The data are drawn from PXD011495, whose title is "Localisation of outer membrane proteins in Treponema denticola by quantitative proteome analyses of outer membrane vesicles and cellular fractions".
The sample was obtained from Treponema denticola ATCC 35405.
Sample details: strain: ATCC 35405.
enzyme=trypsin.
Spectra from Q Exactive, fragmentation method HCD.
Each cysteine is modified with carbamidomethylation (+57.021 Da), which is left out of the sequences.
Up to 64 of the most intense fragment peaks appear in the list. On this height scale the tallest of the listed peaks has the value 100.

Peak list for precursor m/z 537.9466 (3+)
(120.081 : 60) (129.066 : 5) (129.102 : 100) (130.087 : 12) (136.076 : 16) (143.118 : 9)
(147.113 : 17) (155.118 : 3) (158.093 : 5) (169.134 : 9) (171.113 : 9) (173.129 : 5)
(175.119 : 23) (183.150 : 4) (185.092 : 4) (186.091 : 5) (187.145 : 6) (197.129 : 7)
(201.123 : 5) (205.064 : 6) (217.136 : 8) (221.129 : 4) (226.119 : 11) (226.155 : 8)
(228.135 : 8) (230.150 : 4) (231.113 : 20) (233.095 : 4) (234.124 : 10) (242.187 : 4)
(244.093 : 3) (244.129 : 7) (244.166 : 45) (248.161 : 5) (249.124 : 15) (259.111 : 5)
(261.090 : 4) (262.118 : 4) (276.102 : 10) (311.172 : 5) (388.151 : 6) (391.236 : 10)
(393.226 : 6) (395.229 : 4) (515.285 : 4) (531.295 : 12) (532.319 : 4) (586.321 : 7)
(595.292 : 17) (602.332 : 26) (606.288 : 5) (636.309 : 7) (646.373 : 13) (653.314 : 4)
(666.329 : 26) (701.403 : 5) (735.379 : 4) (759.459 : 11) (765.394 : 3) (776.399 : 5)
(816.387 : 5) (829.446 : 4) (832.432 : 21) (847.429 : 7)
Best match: NFKDTIGAVAGM(ox)FPK - 0.99
Mods: oxidation on M12
Elemental formula: C73H114N18O21S
Monoisotopic mass: 1610.8127 Da
Precursor mass error: +3.3 ppm
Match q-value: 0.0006
Protein: Hemin-binding protein B (hbpB, Q73L11)
Protein positions: 207-221
Observed mass: 1610.818 Da
Residues whose order the peaks leave open: N1-F2, K3-T5, I6-G7, G11-M12
Peak labels: 120.081 is Imm-F, 129.102 is y1-H2O, 130.087 is y1-NH3, 147.113 is y1, 226.155 is y2-H2O, 228.135 is int. GAV, 234.124 is a2, 244.166 is y2, 262.118 is b2, 276.102 is int. AGM(ox), 391.236 is y3, 531.295 is y5-CH4SO, 595.292 is y5, 602.332 is y6-CH4SO, 606.288 is b5, 666.329 is y6, 701.403 is y7-CH4SO, 765.394 is y7, 776.399 is b7, 847.429 is b8